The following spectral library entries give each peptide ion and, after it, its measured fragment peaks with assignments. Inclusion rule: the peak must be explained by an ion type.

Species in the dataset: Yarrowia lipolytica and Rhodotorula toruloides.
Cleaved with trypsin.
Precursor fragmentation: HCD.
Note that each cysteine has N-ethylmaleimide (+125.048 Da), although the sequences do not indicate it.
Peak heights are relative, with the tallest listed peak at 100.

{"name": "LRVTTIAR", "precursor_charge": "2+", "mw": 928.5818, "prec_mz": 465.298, "mzs": [158.092, 175.118, 229.129, 253.165, 270.193, 400.243, 456.294, 456.787, 561.337, 571.357, 656.444, 660.407, 684.442, 727.483, 755.479, 799.478], "intensities": [27, 89, 21, 67, 24, 20, 24, 33, 40, 21, 17, 100, 49, 27, 70, 19], "assignment": ["y1-NH3", "y1", "y2-NH3", "b2-NH3", "b2", "y7-NH3^2", "precursor-H2O^2", "precursor-NH3^2", "y5", "b5", "a6", "y6", "b6", "a7", "b7", "y7-NH3"]}
Match confidence: high, 98%

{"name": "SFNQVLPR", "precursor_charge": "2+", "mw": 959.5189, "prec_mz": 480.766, "mzs": [120.080, 175.118, 207.112, 235.107, 243.108, 272.171, 342.177, 349.150, 363.715, 385.255, 477.209, 484.323, 612.382, 709.397, 726.424], "intensities": [9, 8, 100, 23, 21, 50, 5, 5, 10, 50, 9, 55, 36, 20, 94], "assignment": ["F immonium", "y1", "a2", "b2", "internal NQ", "y2", "internal NQV", "b3", "y6^2", "y3", "b4", "y4", "y5", "y6-NH3", "y6"]}
Match confidence: high, 99%

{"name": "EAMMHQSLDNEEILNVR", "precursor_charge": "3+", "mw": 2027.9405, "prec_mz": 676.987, "mzs": [110.071, 173.091, 175.118, 201.087, 230.077, 244.092, 274.186, 307.700, 388.229, 399.158, 501.314, 614.398, 634.758, 643.763, 710.276, 728.285, 743.440, 797.312, 815.310, 872.478, 910.385, 928.402, 986.520, 1025.406, 1043.427, 1101.564, 1139.466, 1157.469, 1286.492, 1398.548, 1415.577], "intensities": [11, 9, 10, 9, 10, 7, 6, 5, 39, 6, 100, 76, 9, 10, 14, 7, 63, 24, 8, 20, 20, 6, 14, 12, 17, 12, 9, 12, 6, 8, 9], "assignment": ["H immonium", "a2", "y1", "b2", "internal DN", "internal NE", "y2", "y5^2", "y3", "b7-H2O^2", "y4", "y5", "b11-H2O^2", "b11^2", "b6-H2O", "b6", "y6", "b7-H2O", "b7", "y7", "b8-H2O", "b8", "y8", "b9-H2O", "b9", "y9", "b10-H2O", "b10", "b11", "b12-NH3", "b12"]}
Match confidence: high, 99%

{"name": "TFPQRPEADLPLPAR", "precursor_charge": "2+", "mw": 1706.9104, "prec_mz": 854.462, "mzs": [120.079, 175.118, 221.128, 226.118, 246.154, 326.182, 343.209, 630.337, 666.430, 721.892, 730.406, 845.461, 852.496, 856.438, 1042.496, 1078.590, 1337.729, 1365.717], "intensities": [3, 16, 5, 4, 8, 15, 7, 10, 100, 21, 17, 7, 8, 9, 100, 28, 5, 16], "assignment": ["F immonium", "y1", "a2", "internal PQ", "y2", "y3-NH3", "y3", "b5", "y6", "y13-NH3^2", "y13^2", "precursor-H2O^2", "y8", "b7", "b9", "y10", "a12", "b12"]}
Match confidence: high, 99%

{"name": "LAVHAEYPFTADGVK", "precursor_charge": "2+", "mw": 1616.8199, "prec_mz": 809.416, "mzs": [110.071, 129.102, 130.086, 147.112, 185.128, 209.103, 209.139, 237.134, 303.202, 308.171, 338.145, 393.261, 418.229, 421.255, 464.298, 489.266, 492.292, 501.209, 532.240, 590.313, 621.335, 658.817, 667.822, 717.355, 752.874, 756.404, 784.398, 800.410, 834.435, 997.496, 1028.517, 1108.530, 1126.539, 1197.575, 1315.628, 1334.632, 1372.647, 1471.714], "intensities": [25, 6, 5, 11, 10, 12, 4, 8, 21, 6, 5, 13, 7, 28, 8, 6, 22, 5, 7, 6, 21, 6, 100, 24, 9, 5, 27, 11, 50, 33, 5, 5, 46, 80, 10, 18, 8, 7], "assignment": ["H immonium", "y1-H2O", "y1-NH3", "y1", "b2", "internal HA", "internal VH-CO", "internal VH", "y3", "internal AVH", "internal HAE", "a4", "y4", "b4", "a5", "y5", "b5", "internal HAEY", "internal PFTAD", "y6", "b6", "y12-H2O^2", "y12^2", "y13^2", "y14^2", "a7", "b7", "precursor-H2O^2", "y8", "y9", "b9", "y10-H2O", "y10", "y11", "b12", "y12", "b13", "b14"]}
Match confidence: high, 99%

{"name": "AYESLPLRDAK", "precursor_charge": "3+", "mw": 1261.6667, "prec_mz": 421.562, "mzs": [129.102, 130.086, 136.075, 147.112, 199.071, 201.123, 207.113, 217.082, 218.150, 235.108, 265.118, 293.113, 341.206, 350.212, 362.135, 380.146, 406.754, 450.269, 482.273, 489.278, 505.785, 514.790, 596.324, 602.361, 681.403, 682.388, 699.414, 812.495, 899.529], "intensities": [11, 7, 100, 11, 11, 5, 79, 10, 34, 13, 10, 9, 5, 36, 4, 5, 8, 12, 13, 5, 22, 23, 7, 6, 6, 15, 100, 8, 16], "assignment": ["y1-H2O", "y1-NH3", "Y immonium", "y1", "internal ES-H2O", "y2-NH3", "a2", "internal ES", "y2", "b2", "internal YE-CO", "internal YE", "y6-H2O^2", "y6^2", "internal YES-H2O", "internal YES", "y7^2", "y8^2", "internal PLRD", "y4", "y9-H2O^2", "y9^2", "y10^2", "y5", "y6-H2O", "y6-NH3", "y6", "y7", "y8"]}
Match confidence: high, 99%